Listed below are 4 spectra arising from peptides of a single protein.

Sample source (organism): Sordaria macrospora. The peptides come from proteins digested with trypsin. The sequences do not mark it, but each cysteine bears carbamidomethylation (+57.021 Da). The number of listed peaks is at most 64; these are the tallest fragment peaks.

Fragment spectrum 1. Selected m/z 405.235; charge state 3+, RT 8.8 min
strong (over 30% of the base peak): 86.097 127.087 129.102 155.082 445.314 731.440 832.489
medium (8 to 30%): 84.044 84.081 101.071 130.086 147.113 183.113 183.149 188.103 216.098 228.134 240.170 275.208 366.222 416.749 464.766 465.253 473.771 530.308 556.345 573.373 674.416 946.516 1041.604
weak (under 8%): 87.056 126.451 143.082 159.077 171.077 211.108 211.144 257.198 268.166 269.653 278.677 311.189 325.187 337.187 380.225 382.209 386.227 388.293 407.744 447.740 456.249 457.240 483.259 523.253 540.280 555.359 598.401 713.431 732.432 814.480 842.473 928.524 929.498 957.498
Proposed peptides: {"GPLNTGTQGIKK": "99%"}
Annotated peaks: 84.044: immonium Q-17 | 84.081: immonium K-17 | 86.097: immonium L/I | 87.056: immonium N | 101.071: immonium Q | 127.087: a2 | 129.102: y1-18 | 130.086: y1-17 | 147.113: y1 | 155.082: b2 | 159.077: internal TG | 183.149: internal PL-28 | 188.103: internal NT-28 | 211.144: internal PL | 216.098: internal NT | 228.134: internal LN | 240.170: a3 | 257.198: y2-18 | 268.166: b3 | 275.208: y2 | 278.677: y5-17(2+) | 325.187: internal PLN | 366.222: y7(2+) | 382.209: b4 | 386.227: y11(3+) | 388.293: y3 | 407.744: y8-18(2+) | 416.749: y8(2+) | 445.314: y4 | 464.766: y9-18(2+) | 473.771: y9(2+) | 483.259: b5 | 523.253: b6-17 | 530.308: y10(2+) | 540.280: b6 | 556.345: y5-17 | 573.373: y5 | 674.416: y6 | 713.431: y7-18 | 731.440: y7 | 814.480: y8-18 | 832.489: y8 | 928.524: y9-18 | 929.498: y9-17 | 1041.604: y10-18

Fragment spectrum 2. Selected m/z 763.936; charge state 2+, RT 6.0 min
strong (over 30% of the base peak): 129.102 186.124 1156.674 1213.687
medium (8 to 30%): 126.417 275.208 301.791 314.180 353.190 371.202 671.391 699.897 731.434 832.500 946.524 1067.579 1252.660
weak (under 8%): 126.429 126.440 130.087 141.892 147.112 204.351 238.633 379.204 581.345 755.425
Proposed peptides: {"AGGKGPLNTGTQGIKK": "99%"}
Annotated peaks: 129.102: y1-18 | 130.087: y1-17 | 147.112: y1 | 186.124: internal GK | 275.208: y2 | 314.180: b4 | 353.190: b5-18 | 371.202: b5 | 581.345: b7 | 671.391: y13(2+) | 699.897: y14(2+) | 731.434: y7 | 755.425: p-17(2+) | 832.500: y8 | 946.524: y9 | 1156.674: y11 | 1213.687: y12 | 1252.660: b14

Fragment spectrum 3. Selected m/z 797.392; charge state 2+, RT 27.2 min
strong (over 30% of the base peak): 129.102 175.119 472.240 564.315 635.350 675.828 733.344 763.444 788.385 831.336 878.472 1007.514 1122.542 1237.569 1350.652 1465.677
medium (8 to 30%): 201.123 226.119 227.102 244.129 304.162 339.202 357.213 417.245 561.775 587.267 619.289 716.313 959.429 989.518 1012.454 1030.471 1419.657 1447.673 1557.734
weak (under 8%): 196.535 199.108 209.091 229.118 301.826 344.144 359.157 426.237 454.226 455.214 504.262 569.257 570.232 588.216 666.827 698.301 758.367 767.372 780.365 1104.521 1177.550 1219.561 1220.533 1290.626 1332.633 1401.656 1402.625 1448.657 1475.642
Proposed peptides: {"KDLDDEDKAFLER": "99%"}
Annotated peaks: 175.119: y1 | 201.123: internal DL-28 | 226.119: b2-18 | 227.102: b2-17 | 229.118: internal DL | 244.129: b2 | 304.162: y2 | 339.202: b3-18 | 344.144: internal DLD | 357.213: b3 | 417.245: y3 | 454.226: b4-18 | 455.214: b4-17 | 472.240: b4 | 504.262: y8(2+) | 561.775: y9(2+) | 564.315: y4 | 569.257: b5-18 | 587.267: b5 | 619.289: y10(2+) | 635.350: y5 | 666.827: y11-18(2+) | 675.828: y11(2+) | 698.301: b6-18 | 716.313: b6 | 733.344: y12(2+) | 763.444: y6 | 788.385: p-18(2+) | 831.336: b7 | 878.472: y7 | 959.429: b8 | 1007.514: y8 | 1012.454: b9-18 | 1030.471: b9 | 1122.542: y9 | 1219.561: y10-18 | 1220.533: y10-17 | 1237.569: y10 | 1290.626: b11 | 1332.633: y11-18 | 1350.652: y11 | 1401.656: b12-18 | 1402.625: b12-17 | 1419.657: b12 | 1447.673: y12-18 | 1448.657: y12-17 | 1465.677: y12

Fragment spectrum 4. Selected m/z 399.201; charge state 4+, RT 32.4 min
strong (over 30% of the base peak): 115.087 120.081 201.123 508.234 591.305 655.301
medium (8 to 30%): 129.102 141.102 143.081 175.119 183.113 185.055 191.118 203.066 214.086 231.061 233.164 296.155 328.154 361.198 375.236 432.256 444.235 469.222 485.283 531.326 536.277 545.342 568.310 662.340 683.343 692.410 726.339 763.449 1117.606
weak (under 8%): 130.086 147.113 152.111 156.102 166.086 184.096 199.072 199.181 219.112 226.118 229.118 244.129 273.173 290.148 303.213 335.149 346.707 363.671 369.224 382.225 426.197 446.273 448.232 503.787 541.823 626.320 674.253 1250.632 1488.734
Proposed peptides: {"DLDDEDKAFLERK": "99%"}
Annotated peaks: 120.081: immonium F | 129.102: y1-18 | 130.086: y1-17 | 147.113: y1 | 152.111: y2(2+) | 201.123: a2 | 229.118: b2 | 273.173: y4(2+) | 303.213: y2 | 346.707: y5(2+) | 382.225: y6(2+) | 432.256: y3 | 446.273: y7(2+) | 503.787: y8(2+) | 545.342: y4 | 568.310: y9(2+) | 683.343: y11(2+) | 692.410: y5 | 763.449: y6 | 1117.606: y9-18 | 1250.632: y10

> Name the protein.
Translation machinery associated TMA7 (SMACR_08581, A0A8S8ZVX1).

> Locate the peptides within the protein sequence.
KDLDDEDKAFLER (22-34), DLDDEDKAFLERK (23-35), AGGKGPLNTGTQGIKK (49-64), GPLNTGTQGIKK (53-64).

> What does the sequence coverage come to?
30 of 68 residues covered (44%).